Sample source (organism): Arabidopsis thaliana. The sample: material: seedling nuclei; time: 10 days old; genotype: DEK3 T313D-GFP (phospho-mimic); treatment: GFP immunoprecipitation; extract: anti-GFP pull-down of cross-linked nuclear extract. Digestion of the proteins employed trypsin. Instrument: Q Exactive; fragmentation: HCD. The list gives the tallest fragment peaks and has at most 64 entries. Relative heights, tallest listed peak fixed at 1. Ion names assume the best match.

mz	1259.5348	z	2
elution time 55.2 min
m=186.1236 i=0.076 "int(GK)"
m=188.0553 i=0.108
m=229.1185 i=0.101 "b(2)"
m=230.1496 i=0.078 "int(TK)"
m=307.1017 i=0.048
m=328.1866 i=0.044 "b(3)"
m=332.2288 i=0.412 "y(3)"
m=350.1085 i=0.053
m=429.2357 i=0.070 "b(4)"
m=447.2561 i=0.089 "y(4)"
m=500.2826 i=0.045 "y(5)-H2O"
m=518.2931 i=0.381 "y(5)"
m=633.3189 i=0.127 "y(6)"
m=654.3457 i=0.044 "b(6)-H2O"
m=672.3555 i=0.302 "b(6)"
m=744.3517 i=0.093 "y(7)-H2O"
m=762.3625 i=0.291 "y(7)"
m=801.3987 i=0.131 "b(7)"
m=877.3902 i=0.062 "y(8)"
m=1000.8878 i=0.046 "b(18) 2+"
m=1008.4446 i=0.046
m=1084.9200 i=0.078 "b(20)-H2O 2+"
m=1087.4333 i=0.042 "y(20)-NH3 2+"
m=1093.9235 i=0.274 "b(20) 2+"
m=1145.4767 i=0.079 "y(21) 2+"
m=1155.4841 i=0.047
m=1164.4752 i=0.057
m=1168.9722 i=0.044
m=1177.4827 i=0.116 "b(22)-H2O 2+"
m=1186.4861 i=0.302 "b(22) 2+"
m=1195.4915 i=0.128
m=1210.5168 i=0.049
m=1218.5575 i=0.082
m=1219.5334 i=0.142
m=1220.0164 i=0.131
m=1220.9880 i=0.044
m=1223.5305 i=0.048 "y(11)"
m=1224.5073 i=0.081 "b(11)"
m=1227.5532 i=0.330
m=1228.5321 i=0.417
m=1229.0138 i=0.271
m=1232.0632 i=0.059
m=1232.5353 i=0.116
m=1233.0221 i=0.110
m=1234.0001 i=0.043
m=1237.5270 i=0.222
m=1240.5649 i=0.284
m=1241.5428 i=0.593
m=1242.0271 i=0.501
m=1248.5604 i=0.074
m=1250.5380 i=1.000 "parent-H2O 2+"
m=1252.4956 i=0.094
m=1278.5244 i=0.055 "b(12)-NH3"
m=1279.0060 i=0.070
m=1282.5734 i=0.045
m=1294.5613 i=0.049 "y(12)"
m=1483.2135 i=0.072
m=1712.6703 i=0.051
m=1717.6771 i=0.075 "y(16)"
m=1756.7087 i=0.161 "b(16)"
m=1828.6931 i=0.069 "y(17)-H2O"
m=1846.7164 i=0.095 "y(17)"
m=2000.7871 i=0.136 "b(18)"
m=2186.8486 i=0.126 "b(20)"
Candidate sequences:
1) VEVTKDEGQAEATNMDEDADGKK plus a potassium ion in place of a proton (+37.956 Da), site not determined: 90%